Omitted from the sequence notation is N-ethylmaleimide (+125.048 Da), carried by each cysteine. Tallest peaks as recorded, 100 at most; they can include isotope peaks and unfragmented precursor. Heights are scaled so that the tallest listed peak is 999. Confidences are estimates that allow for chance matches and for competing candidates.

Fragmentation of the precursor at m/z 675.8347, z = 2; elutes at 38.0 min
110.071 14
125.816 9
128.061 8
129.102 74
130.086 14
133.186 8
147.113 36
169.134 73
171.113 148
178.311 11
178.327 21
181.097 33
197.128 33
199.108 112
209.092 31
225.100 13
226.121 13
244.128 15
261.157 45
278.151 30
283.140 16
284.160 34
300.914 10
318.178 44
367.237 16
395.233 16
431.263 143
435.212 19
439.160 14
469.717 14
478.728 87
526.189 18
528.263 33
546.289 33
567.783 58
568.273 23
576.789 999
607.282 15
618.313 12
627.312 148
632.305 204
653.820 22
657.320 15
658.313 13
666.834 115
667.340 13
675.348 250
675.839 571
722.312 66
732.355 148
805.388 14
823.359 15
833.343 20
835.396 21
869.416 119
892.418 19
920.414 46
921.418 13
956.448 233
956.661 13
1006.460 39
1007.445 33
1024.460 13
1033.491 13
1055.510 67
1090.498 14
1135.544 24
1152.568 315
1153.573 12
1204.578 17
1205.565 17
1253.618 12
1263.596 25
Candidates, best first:
* PTPVSHGEDLGNK: firm, 99%
Mods: none | Monoisotopic mass: 1349.6575 Da | Error: -2.0 ppm | Backbone bonds with an ion: 11 of 12 | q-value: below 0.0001 | Peptide ends: one end was not made by the enzyme
Labelled peaks: 147.113 -> y1 | 261.157 -> y2 | 318.178 -> y3 | 431.263 -> y4 | 546.289 -> y5 | 732.355 -> y7 | 869.416 -> y8 | 435.212 -> y8(2+) | 956.448 -> y9 | 478.728 -> y9(2+) | 1055.510 -> y10 | 528.263 -> y10(2+) | 1152.568 -> y11 | 576.789 -> y11(2+) | 1253.618 -> y12 | 627.312 -> y12(2+) | 199.108 -> b2 | 395.233 -> b4 | 805.388 -> b8 | 920.414 -> b9 | 1033.491 -> b10 | 129.102 -> y1-18 | 130.086 -> y1-17 | 244.128 -> y2-17 | 657.320 -> y6-18 | 658.313 -> y6-17 | 469.717 -> y9-18(2+) | 1135.544 -> y11-17 | 567.783 -> y11-18(2+) | 568.273 -> y11-17(2+) | 618.313 -> y12-18(2+) | 181.097 -> b2-18 | 278.151 -> b3-18 | 171.113 -> a2 | 367.237 -> a4 | 892.418 -> a9 | 666.834 -> p-18(2+) | 675.839 -> p(2+) | 169.134 -> PV-28 internal | 197.128 -> PV internal | 225.100 -> SH internal | 284.160 -> PVS internal | 439.160 -> HGED internal | 607.282 -> PVSHGE internal | 110.071 -> imm. H | 667.340 -> p-18(2+) iso1 | 921.418 -> b9 iso1 | 1153.573 -> y11 iso1

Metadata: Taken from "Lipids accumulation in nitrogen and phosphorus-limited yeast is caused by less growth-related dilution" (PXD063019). Species in the dataset: Yarrowia lipolytica and Rhodotorula toruloides. The sample: strain: IFO0880; material: cells; method: label-free data-dependent acquisition, Orbitrap Fusion Lumos. Digested with trypsin. Note that fragmentation was by HCD.